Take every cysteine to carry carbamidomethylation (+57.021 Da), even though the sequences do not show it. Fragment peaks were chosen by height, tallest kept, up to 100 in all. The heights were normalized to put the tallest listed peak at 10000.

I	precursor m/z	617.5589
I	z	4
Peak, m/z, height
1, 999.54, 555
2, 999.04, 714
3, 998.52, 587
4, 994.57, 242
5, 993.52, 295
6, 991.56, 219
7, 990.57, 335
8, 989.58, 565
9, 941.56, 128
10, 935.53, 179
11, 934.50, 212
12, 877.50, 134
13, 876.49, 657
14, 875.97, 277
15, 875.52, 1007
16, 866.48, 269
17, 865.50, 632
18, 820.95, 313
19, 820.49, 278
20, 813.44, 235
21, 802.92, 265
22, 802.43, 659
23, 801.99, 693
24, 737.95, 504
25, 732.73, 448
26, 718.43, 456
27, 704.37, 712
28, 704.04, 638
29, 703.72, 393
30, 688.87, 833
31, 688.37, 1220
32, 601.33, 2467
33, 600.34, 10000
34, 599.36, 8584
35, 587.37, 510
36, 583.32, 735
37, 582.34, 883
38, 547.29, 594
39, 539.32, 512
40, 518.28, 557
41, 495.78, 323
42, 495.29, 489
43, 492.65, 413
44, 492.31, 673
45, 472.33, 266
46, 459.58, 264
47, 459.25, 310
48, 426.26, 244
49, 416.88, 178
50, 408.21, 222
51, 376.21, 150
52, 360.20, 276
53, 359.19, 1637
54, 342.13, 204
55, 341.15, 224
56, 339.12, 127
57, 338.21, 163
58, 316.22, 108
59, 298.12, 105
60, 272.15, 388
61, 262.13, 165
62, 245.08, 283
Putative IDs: {"HRNETVLANPDQVQFMDISPR": "confident, 99%"}
PTMs: none; Molecular formula: C105H167N33O34S; Share of listed intensity explained: 19%; Bond coverage: 9 of 20; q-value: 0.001; Observed mass: 2466.206 Da; Stretches of unproven order: H1-N3, E4-Q12, P20-R21
Fragment assignments: 272.15 is y(2), 359.19 is y(3), 360.20 is y(3) isotope, 408.21 is b(3), 472.33 is y(4), 587.37 is y(5), 688.37 is b(12)^2, 718.43 is y(6), 737.95 is b(13)^2, 801.99 is b(14)^2, 865.50 is y(7), 866.48 is y(7) isotope, 875.52 is b(15)^2, 993.52 is y(8), 998.52 is b(17)^2

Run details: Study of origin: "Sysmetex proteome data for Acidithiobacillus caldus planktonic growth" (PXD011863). Source organism: Acidithiobacillus caldus. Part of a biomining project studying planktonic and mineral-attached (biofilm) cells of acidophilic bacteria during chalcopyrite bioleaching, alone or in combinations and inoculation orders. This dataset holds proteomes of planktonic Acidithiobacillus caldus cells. Sample details: material: planktonic cells. The digestion used trypsin. Acquisition instrument: LTQ Orbitrap Elite. Fragment m/z values are accurate only to about 0.5.